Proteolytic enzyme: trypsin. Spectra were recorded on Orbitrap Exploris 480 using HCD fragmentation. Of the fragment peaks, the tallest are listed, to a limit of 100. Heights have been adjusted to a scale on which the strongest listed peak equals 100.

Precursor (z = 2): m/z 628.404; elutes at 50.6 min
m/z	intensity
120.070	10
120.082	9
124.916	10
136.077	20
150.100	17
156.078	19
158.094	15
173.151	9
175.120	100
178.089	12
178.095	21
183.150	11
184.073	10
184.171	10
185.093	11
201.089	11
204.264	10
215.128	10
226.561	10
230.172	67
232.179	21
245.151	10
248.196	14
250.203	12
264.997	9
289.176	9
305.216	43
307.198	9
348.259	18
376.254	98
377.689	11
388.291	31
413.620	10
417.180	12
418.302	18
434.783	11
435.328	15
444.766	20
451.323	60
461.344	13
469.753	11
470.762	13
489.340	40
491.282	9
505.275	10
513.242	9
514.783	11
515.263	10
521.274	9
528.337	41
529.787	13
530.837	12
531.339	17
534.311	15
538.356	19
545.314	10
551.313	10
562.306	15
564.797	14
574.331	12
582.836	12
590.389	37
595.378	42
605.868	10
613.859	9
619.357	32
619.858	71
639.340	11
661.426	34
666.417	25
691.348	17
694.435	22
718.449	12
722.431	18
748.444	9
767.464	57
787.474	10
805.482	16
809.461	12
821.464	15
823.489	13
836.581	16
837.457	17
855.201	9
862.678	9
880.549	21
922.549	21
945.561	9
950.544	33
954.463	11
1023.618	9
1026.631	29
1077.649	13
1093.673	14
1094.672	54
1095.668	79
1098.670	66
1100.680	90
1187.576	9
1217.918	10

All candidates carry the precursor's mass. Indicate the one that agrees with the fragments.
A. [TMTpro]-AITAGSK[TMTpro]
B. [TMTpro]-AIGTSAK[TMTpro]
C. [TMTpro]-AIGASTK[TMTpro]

A, i.e. [TMTpro]-AITAGSK[TMTpro].

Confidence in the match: firm
Ions assigned:
451.323	y1
538.356	y2
595.378	y3
666.417	y4
767.464	y5
880.549	y6
376.254	b1
489.340	b2
590.389	b3
661.426	b4
718.449	b5
805.482	b6
787.474	b6-H2O
348.259	a1
461.344	a2
305.216	cleaved tag